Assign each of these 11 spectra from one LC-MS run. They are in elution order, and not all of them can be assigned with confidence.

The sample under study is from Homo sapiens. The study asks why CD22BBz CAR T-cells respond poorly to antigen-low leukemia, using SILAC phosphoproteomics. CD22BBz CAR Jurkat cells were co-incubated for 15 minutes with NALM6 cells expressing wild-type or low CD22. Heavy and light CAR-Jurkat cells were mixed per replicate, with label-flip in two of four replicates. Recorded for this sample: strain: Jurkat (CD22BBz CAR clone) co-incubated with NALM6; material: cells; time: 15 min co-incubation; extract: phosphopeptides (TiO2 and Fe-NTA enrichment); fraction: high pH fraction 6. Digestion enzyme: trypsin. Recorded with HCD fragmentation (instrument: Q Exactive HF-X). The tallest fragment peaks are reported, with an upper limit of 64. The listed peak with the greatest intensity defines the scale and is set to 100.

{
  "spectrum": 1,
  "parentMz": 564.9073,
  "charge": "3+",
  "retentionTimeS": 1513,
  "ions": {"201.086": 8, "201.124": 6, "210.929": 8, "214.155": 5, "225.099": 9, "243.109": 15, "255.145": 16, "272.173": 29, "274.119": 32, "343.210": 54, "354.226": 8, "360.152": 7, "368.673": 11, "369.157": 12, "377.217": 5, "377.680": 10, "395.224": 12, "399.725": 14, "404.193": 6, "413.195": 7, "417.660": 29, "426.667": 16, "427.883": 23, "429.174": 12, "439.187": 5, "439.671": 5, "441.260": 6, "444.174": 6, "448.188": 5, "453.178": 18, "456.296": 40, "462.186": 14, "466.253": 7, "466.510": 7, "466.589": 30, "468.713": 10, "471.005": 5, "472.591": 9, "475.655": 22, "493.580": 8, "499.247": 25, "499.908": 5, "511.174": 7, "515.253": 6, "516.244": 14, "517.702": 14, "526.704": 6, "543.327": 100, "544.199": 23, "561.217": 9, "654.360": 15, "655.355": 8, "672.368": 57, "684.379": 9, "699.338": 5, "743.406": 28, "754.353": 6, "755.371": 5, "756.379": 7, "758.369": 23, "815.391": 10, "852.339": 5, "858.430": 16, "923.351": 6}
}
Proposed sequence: KRS[Phospho]SS[Phospho]EDAESLAPR (50%); alternatively KRSS[Phospho]S[Phospho]EDAESLAPR (25%); alternatively KRS[Phospho]S[Phospho]SEDAESLAPR (20%)
Protein match: La-related protein 7 (LARP7, Q4G0J3)
Peak labels (best match):
201.086 AE internal
201.124 SL internal
255.145 y2-NH3
272.173 y2
343.210 y3
354.226 b3-H3PO4
369.157 b6-H3PO4 2+
426.667 b7-H3PO4 2+
441.260 b4-H3PO4
456.296 y4
462.186 b8-H3PO4 2+
475.655 b7 2+
511.174 b8 2+
526.704 b9-H3PO4 2+
543.327 y5
654.360 y6-H2O
672.368 y6
743.406 y7
858.430 y8

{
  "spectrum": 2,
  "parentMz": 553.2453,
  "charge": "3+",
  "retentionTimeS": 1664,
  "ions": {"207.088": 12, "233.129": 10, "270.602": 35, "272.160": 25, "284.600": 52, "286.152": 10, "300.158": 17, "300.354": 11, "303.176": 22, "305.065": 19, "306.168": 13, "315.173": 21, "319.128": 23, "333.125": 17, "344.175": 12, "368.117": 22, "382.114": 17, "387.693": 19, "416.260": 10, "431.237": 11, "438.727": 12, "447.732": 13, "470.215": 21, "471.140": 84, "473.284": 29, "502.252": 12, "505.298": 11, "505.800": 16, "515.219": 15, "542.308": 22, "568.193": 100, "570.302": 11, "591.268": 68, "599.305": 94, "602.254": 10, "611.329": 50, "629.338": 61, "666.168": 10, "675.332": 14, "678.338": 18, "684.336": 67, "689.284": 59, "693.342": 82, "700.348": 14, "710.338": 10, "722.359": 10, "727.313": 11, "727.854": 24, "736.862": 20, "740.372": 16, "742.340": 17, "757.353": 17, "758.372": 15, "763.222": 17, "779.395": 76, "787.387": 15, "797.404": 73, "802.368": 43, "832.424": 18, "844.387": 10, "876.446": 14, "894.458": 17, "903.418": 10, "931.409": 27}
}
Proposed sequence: SSGGREDLESS[Phospho]GLQR (85%); alternatively SSGGREDLES[Phospho]SGLQR (15%)
Mods: phosphorylation on S11
Chemical formula: C61H105N22O30P
Error: +2.2 ppm
Share of listed intensity explained: 25%
Protein match: Jupiter microtubule associated homolog 1 (JPT1, Q9UK76)
Peak labels (best match):
286.152 y2-NH3
303.176 y2
315.173 y6-H3PO4 2+
416.260 y3
473.284 y4
542.308 y5-H3PO4
629.338 y6-H3PO4
689.284 b7
693.342 y13-H3PO4 2+
727.313 y6
736.862 y14-H3PO4 2+
758.372 y7-H3PO4
802.368 b8
903.418 a9
931.409 b9

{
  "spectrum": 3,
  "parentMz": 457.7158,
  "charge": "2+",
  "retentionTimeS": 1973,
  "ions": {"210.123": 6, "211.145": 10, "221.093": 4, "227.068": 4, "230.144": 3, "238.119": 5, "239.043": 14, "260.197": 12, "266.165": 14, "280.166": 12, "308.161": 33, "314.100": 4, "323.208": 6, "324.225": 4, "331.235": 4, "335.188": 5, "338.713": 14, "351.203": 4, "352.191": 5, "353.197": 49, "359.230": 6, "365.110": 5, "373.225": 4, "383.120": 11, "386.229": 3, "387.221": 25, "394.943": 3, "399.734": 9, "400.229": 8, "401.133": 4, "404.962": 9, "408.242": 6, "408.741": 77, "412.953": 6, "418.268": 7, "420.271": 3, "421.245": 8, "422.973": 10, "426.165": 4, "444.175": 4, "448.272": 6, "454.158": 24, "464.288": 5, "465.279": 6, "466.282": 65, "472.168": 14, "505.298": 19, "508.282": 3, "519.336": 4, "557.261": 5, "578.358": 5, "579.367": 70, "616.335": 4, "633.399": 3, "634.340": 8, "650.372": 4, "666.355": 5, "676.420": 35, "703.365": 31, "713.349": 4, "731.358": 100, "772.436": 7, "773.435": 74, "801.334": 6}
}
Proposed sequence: LS[Phospho]ESSALK (90%)
Mods: phosphorylation on S2
Chemical formula: C35H64N9O17P
Error: +1.4 ppm
Share of listed intensity explained: 11%
Protein match: ATPase WRNIP1 (WRNIP1, Q96S55)
Peak labels:
260.197 y2
331.235 y3
352.191 y7-H3PO4 2+
418.268 y4
505.298 y5
557.261 b6-H3PO4
616.335 y6-H2O
634.340 y6
703.365 y7-H3PO4
801.334 y7

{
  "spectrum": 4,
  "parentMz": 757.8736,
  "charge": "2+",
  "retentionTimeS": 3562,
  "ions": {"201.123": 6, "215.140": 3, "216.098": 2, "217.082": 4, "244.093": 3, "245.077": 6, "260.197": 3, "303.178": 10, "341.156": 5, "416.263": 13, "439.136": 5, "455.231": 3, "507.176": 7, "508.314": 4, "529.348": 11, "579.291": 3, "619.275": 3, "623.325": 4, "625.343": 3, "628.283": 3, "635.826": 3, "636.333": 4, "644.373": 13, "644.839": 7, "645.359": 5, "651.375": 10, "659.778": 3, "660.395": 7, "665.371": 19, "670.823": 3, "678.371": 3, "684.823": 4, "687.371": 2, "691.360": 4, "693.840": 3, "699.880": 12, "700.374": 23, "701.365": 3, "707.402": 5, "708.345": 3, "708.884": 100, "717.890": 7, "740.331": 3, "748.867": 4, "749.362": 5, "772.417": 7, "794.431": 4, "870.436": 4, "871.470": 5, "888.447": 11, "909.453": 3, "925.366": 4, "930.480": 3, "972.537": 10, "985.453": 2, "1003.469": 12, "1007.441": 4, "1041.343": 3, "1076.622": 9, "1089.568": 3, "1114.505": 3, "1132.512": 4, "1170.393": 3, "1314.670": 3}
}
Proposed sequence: DRS[Phospho]PSRLDTFLK (99%)
Mods: phosphorylation on S3
Chemical formula: C62H104N19O23P
Error: +2.4 ppm
Share of listed intensity explained: 45%
Protein match: Centrosomal protein of 135 kDa (CEP135, Q66GS9)
Peak labels:
260.197 y2
341.156 b3-H3PO4
439.136 b3
455.231 b8-H3PO4 2+
508.314 y4
579.291 b10-H3PO4 2+
619.275 b10-H2O 2+
628.283 b10 2+
635.826 b11-H3PO4 2+
636.333 b11-H3PO4 2+ isotope
651.375 y11-H3PO4 2+
684.823 b11 2+
691.360 y11-H2O 2+
700.374 y11 2+
708.884 parent-H3PO4 2+
748.867 parent-H2O 2+
749.362 parent-NH3 2+
794.431 b7-H3PO4
909.453 b8-H3PO4
1007.441 b8
1076.622 y9

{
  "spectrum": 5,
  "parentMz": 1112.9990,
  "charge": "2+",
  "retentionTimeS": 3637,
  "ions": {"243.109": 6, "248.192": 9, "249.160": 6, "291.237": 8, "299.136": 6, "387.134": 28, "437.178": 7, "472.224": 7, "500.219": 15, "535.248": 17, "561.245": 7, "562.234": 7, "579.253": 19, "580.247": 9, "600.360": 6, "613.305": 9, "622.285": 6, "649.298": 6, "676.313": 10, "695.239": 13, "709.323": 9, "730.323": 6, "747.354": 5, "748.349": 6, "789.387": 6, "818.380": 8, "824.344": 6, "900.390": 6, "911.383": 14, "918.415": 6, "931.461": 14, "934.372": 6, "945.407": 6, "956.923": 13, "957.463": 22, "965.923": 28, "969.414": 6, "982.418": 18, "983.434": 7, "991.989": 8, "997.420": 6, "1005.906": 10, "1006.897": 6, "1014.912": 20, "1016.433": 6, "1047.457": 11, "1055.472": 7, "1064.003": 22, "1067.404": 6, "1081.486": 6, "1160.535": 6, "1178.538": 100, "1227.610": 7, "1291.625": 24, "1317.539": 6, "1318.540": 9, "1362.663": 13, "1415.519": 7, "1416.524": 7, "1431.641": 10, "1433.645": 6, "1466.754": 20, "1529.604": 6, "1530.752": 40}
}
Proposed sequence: AASS[Phospho]PSNPAALPVASDSSPM[Oxidation]GSK (80%); alternatively AAS[Phospho]SPSNPAALPVASDSSPM[Oxidation]GSK (15%)
Protein match: Retinoic acid-induced protein 1 (RAI1, Q7Z5J4)
Peak labels (best match):
299.136 b4-H3PO4
622.285 y6
695.239 b7
709.323 y7
824.344 y8
911.383 y9
918.415 y10-CH4SO
934.372 b10
982.418 y10
1047.457 b11
1064.003 parent-H3PO4 2+
1081.486 y11
1160.535 y12-H2O
1178.538 y12
1291.625 y13
1362.663 y14
1466.754 y16-CH4SO
1530.752 y16

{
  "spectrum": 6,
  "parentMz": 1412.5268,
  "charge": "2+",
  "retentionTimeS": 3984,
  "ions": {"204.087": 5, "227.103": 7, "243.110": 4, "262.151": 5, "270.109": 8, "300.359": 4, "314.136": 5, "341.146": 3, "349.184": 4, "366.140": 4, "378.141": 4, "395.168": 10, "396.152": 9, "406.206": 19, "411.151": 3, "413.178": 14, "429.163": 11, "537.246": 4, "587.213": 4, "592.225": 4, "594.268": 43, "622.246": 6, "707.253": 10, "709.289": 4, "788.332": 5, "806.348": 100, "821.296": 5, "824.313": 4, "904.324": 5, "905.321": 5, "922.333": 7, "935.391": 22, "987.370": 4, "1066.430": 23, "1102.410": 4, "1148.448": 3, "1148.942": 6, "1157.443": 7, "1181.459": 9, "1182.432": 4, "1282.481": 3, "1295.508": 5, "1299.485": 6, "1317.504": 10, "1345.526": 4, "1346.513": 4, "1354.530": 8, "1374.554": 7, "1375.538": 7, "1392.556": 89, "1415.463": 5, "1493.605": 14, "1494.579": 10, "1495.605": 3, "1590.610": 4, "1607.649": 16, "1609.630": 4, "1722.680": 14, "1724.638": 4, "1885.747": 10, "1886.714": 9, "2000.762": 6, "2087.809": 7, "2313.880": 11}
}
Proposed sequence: QNST[Phospho]PESDYDNTPNDMEPDGMGSSR (50%); alternatively QNS[Phospho]TPESDYDNTPNDMEPDGMGSSR (45%)
Protein match: ARF GTPase-activating protein GIT2 (GIT2, Q14161)
Peak labels (best match):
227.103 PE internal
243.110 b2
262.151 y2
270.109 PDG internal
314.136 PES internal
349.184 y3
406.206 y4
413.178 b4-H3PO4
429.163 PESD internal
537.246 y5
587.213 PNDME internal
592.225 PESDY internal
594.268 y6
707.253 PESDYD internal
709.289 y7
788.332 y8-H2O
806.348 y8
935.391 y9
1066.430 y10
1148.448 y21-H2O 2+
1148.942 y21-NH3 2+
1157.443 y21 2+
1181.459 y11
1282.481 y23-H2O 2+
1295.508 y12
1374.554 y13-H2O
1375.538 y13-NH3
1392.556 y13
1415.463 b12-NH3
1493.605 y14
1590.610 y15-NH3
1607.649 y15
1722.680 y16
1885.747 y17
2000.762 y18
2087.809 y19
2313.880 y21

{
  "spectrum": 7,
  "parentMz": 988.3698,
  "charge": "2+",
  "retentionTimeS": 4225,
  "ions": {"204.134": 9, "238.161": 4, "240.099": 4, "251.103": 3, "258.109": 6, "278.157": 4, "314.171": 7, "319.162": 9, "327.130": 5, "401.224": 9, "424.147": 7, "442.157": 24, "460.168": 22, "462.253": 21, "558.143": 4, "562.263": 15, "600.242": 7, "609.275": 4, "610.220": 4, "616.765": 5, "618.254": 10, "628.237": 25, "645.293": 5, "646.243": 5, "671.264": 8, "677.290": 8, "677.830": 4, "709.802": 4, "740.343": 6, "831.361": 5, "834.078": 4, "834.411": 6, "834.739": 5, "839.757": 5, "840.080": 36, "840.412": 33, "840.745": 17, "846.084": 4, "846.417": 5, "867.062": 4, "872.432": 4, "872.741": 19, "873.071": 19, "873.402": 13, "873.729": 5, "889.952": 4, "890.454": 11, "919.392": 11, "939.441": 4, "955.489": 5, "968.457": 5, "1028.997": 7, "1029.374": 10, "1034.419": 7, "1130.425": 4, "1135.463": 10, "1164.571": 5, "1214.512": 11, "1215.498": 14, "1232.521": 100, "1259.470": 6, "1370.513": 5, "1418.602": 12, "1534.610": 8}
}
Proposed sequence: S[Phospho]STSDWPTDNQDGWDGK (35%); alternatively SSTS[Phospho]DWPTDNQDGWDGK (30%); alternatively SS[Phospho]TSDWPTDNQDGWDGK (20%); alternatively SST[Phospho]SDWPTDNQDGWDGK (15%)
Protein match: Histone acetyltransferase KAT6A (KAT6A, Q92794)
Peak labels (best match):
204.134 y2
258.109 b3-H3PO4
319.162 y3
460.168 b5-H3PO4
558.143 b5
562.263 y5
616.765 y11 2+
646.243 b6-H3PO4
671.264 PTDNQD internal
677.290 y6
709.802 y12 2+
919.392 y8
1034.419 y9
1135.463 y10
1214.512 y11-H2O
1215.498 y11-NH3
1232.521 y11
1418.602 y12

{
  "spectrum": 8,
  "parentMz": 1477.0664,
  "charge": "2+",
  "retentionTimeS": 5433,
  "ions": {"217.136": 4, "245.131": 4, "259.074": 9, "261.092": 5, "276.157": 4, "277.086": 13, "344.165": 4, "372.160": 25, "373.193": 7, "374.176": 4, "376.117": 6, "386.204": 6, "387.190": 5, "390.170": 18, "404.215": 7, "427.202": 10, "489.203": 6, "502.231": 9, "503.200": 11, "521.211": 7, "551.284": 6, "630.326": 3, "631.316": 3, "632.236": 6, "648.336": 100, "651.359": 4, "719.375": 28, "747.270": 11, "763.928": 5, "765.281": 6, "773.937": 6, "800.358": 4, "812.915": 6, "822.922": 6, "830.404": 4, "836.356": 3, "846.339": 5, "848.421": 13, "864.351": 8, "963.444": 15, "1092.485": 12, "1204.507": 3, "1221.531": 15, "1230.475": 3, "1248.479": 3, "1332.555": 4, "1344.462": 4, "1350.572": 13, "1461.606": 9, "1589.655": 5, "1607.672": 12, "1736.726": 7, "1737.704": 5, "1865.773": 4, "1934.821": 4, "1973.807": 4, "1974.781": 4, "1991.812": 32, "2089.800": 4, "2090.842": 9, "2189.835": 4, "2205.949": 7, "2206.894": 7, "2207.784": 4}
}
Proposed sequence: EM[Oxidation]LMEDVGS[Phospho]EEEQEEEDEAPFQEK (99%)
Mods: oxidation on M2 and phosphorylation on S9
Chemical formula: C117H178N27O56PS2
Error: +3.1 ppm
Share of listed intensity explained: 80%
Protein match: Nuclear ubiquitous casein and cyclin-dependent kinase substrate 1 (NUCKS1, Q9H1E3)
Peak labels:
217.136 LM-CO internal
245.131 LM internal
259.074 b2-H2O
261.092 ME internal
276.157 y2
277.086 b2
372.160 b3-H2O
374.176 LME internal
376.117 MED internal
386.204 y3-H2O
387.190 y3-NH3
390.170 b3
404.215 y3
489.203 LMED internal
502.231 PFQE internal
503.200 b4-H2O
521.211 b4
551.284 y4
630.326 y5-H2O
631.316 y5-NH3
648.336 y5
719.375 y6
747.270 b6-H2O
765.281 b6
830.404 y7-H2O
836.356 a7
846.339 b7-H2O
848.421 y7
864.351 b7
963.444 y8
1092.485 y9
1204.507 y10-NH3
1221.531 y10
1248.479 b11-H3PO4
1332.555 y11-H2O
1350.572 y11
1461.606 y12-NH3
1589.655 y13-H2O
1607.672 y13
1736.726 y14
1865.773 y15
1991.812 y17-H3PO4
2089.800 y17

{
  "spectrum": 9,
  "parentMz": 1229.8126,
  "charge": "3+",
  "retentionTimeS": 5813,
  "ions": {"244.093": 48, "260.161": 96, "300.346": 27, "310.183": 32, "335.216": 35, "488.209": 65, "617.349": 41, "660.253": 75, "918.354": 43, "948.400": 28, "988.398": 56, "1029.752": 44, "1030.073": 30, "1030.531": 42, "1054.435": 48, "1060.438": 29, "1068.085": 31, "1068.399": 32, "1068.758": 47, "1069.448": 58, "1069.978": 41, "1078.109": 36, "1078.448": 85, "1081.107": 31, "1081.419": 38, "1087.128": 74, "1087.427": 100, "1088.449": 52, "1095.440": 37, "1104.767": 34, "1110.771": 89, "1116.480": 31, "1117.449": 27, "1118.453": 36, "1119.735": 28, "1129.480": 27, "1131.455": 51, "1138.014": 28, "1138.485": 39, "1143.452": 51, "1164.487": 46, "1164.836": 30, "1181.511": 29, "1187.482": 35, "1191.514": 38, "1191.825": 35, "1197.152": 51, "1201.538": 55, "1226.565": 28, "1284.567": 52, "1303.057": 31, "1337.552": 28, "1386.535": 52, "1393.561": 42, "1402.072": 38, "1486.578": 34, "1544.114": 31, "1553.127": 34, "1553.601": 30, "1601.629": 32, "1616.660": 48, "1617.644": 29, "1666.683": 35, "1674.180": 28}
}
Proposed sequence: TRDDGDEEGLLT[Phospho]HSEEELEHSQDT[Phospho]DADDGALQ (50%); alternatively TRDDGDEEGLLTHS[Phospho]EEELEHSQDT[Phospho]DADDGALQ (35%)
Protein match: RNA-binding protein Raly (RALY, Q9UKM9)
Peak labels (best match):
244.093 DGA internal
260.161 y2
488.209 b4
660.253 b6
918.354 b8
948.400 b17-H3PO4 2+
1069.448 b19-H3PO4 2+
1088.449 b10
1118.453 b19 2+
1181.511 b21-H3PO4 2+
1197.152 parent-H3PO4 3+
1201.538 b11
1284.567 b12-H3PO4
1303.057 b23-H3PO4 2+
1393.561 b24-H3PO4 2+
1486.578 b26-H3PO4 2+
1544.114 b27-H3PO4 2+
1601.629 b28-H3PO4 2+

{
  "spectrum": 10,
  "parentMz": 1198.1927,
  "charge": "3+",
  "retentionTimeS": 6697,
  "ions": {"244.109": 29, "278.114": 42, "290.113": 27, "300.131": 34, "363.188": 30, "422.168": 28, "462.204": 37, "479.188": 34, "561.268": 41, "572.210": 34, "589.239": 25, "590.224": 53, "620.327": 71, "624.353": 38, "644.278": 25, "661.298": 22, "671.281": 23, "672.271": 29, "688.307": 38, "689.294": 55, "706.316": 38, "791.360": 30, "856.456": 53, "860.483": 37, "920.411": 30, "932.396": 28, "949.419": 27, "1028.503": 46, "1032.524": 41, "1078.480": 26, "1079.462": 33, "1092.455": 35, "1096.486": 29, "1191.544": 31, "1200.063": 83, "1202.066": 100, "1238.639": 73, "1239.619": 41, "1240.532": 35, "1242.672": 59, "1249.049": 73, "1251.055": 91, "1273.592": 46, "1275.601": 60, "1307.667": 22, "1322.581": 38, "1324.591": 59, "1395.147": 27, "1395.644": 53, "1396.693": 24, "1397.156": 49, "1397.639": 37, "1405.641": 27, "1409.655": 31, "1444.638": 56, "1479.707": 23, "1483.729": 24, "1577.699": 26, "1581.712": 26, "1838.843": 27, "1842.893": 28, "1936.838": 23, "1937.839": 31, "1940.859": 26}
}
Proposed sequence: GSYNGQVGWFPSNYVTEEGDS[Phospho]PLGDHVGSLSEK (90%)
Mods: phosphorylation on S21
Chemical formula: C154H223N40O58P
Error: +2.6 ppm
Share of listed intensity explained: 55%
Protein match: SH2/SH3 adapter protein NCK1 (NCK1, P16333)
Peak labels:
244.109 GW internal
278.114 YN internal
290.113 b3-H2O
300.131 NGQ internal
363.188 y3
422.168 b4
479.188 b5
561.268 PSNYV internal
589.239 b6-H2O
590.224 b6-NH3
620.327 y6
688.307 b7-H2O
689.294 b7-NH3
706.316 b7
856.456 y8
932.396 b9-NH3
949.419 b9
1028.503 y10
1078.480 b10-H2O
1079.462 b10-NH3
1096.486 b10
1200.063 y23-H3PO4 2+
1238.639 y12
1240.532 y23-NH3 2+
1249.049 y23 2+
1273.592 y24-H3PO4 2+
1307.667 y13-H3PO4
1322.581 y24 2+
1395.147 y26-H3PO4 2+
1395.644 y26-H3PO4 2+ isotope
1405.641 y13
1479.707 y15-H3PO4
1577.699 y15
1838.843 y18-H3PO4
1936.838 y18
1937.839 y18 isotope

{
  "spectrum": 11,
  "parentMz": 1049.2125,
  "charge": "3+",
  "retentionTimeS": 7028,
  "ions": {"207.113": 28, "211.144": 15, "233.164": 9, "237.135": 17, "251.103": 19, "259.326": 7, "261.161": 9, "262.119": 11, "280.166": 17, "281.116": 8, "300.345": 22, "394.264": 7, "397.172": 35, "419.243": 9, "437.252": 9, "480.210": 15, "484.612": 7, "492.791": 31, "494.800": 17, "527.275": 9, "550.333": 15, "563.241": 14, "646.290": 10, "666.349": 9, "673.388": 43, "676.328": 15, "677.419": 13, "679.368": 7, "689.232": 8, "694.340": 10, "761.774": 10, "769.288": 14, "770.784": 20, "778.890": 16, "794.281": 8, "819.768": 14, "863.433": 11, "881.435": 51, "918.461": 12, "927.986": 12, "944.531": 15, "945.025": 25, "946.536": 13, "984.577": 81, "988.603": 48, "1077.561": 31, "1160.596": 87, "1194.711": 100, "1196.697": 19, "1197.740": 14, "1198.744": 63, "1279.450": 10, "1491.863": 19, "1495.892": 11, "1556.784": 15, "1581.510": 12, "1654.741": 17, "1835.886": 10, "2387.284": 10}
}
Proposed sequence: VHSIIESDPVT[Phospho]PPSDPSIPIPTLPSVTAAK (90%)
Mods: phosphorylation on T11
Chemical formula: C138H226N33O48P
Error: +5.1 ppm
Share of listed intensity explained: 53%
Protein match: Msx2-interacting protein (SPEN, Q96T58)
Peak labels:
211.144 IP internal
237.135 b2
397.172 PPSD internal
419.243 b4-H2O
437.252 b4
492.791 y10 2+
550.333 b5
673.388 y7
778.890 b15-H3PO4 2+
863.433 b8-H2O
881.435 b8
944.531 y19 2+
945.025 y19 2+ isotope
984.577 y10
1077.561 b10
1160.596 b11-H3PO4
1194.711 y12
1491.863 y15
1556.784 b15-H3PO4
1654.741 b15